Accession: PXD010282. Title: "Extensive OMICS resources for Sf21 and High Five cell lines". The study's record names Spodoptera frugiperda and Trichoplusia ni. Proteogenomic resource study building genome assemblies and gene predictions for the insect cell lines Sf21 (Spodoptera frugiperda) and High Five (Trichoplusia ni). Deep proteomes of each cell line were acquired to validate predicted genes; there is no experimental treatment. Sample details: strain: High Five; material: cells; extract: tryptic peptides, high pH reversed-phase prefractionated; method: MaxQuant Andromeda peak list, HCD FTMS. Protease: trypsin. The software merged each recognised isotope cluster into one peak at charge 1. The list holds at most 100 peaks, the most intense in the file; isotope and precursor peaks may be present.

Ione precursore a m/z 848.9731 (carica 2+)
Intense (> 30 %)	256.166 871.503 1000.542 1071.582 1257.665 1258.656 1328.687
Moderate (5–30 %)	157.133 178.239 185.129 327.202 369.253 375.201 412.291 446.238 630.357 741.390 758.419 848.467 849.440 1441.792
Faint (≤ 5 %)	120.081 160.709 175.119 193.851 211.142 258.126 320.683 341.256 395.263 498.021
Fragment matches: a(2) at 157.133 | y(1) at 175.119 | b(2) at 185.129 | b(3) at 256.166 | int AW at 258.126 | int ALAA at 327.202 | a(4) at 341.256 | b(4) at 369.253 | y(3) at 375.201 | y(4) at 446.238 | y(6) at 630.357 | y(7)-NH3 at 741.390 | y(7) at 758.419 | y(8) at 871.503 | y(9) at 1000.542 | y(10) at 1071.582 | y(11) at 1257.665 | y(12) at 1328.687 | y(13) at 1441.792
Match: ALALAWAELQALAAER, probability 99%
PTMs: none | Elemental formula: C77H125N21O22 | Precursor error: +0.5 ppm | Intensity explained: 84% | Bonds covered: 12 of 15 | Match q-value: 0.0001